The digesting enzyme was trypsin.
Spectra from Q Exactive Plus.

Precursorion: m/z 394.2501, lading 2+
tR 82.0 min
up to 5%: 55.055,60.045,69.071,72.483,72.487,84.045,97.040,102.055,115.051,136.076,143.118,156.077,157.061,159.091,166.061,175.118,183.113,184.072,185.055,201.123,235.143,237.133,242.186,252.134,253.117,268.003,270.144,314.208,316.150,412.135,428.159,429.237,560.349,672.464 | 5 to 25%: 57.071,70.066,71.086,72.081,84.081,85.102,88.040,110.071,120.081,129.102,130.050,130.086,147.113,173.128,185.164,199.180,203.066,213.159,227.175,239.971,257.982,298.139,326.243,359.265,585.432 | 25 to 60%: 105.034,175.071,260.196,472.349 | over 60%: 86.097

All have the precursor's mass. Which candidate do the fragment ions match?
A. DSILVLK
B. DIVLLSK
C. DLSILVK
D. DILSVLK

A
Ion matches (b and y): 9 for A, 2 for B, 6 for C and 5 for D.

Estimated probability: 98%
Fragment annotation: Imm-L/I 86.097, a2+ 175.071, y4+ 472.349, y2+ 260.196, Imm-V 72.081, y1+ 147.113, y1-H2O+ 129.102, a1+ 88.040, y3+ 359.265, Imm-K-NH3 84.081, y5+ 585.432, b2+ 203.066, int(LV) 213.159, int(IL) 227.175, y1-NH3+ 130.086, b3-H2O+ 298.139, int(IL-CO) 199.180, int(SI-CO) 173.128, int(LV-CO) 185.164, int(ILV) 326.243, b3+ 316.150, int(SI) 201.123, Imm-S 60.045, b2-H2O+ 185.055, int(SIL) 314.208, y2-H2O+ 242.186, int(SI-H2O) 183.113, b4+ 429.237, y6+ 672.464